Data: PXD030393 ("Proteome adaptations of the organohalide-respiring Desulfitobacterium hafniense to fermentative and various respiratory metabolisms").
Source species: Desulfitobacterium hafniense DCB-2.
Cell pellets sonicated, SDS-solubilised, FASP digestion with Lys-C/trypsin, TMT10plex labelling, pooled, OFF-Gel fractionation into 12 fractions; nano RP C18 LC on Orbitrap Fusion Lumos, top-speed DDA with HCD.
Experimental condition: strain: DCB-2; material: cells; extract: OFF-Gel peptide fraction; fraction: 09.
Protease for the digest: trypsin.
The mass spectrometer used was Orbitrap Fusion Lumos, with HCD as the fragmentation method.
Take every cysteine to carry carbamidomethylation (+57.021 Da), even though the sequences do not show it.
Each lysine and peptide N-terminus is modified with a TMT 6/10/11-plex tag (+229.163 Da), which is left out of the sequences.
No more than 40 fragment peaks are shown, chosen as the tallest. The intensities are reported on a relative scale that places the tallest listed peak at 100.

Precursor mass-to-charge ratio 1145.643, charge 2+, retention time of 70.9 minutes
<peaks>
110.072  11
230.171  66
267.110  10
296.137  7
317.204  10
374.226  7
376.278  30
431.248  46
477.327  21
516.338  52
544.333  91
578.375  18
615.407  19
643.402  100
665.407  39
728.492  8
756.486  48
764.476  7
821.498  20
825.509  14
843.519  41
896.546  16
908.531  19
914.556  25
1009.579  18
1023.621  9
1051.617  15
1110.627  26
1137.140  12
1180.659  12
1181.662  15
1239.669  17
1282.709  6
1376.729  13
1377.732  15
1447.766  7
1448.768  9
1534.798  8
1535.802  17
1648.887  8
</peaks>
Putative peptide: SGGIVISAHETTSGVSTTK (secure, 99%)
Modifications: only the fixed ones
Monoisotopic mass: 2289.2582 Da
Intensity explained: 97%
Cleavages seen: 18 of 18
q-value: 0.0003
Neutral mass: 2289.271 Da
Termini: one end was not made by the enzyme
Stretches of unproven order: none
Assigned peaks:
* 376.278 = y1
* 477.327 = y2
* 578.375 = y3
* 665.407 = y4
* 764.476 = y5
* 821.498 = y6
* 908.531 = y7
* 1009.579 = y8
* 1110.627 = y9
* 1239.669 = y10
* 1376.729 = y11
* 1447.766 = y12
* 1534.798 = y13
* 317.204 = b1
* 374.226 = b2
* 431.248 = b3
* 544.333 = b4
* 643.402 = b5
* 756.486 = b6
* 843.519 = b7
* 914.556 = b8
* 1051.617 = b9
* 1180.659 = b10
* 825.509 = b7-H2O
* 896.546 = b8-H2O
* 516.338 = a4
* 615.407 = a5
* 728.492 = a6
* 1023.621 = a9
* 1137.140 = prec-NH3++
* 267.110 = HE internal
* 296.137 = SAH internal
* 110.072 = H immonium
* 230.171 = whole tag
* 1181.662 = b10 13C
* 1377.732 = y11 13C
* 1448.768 = y12 13C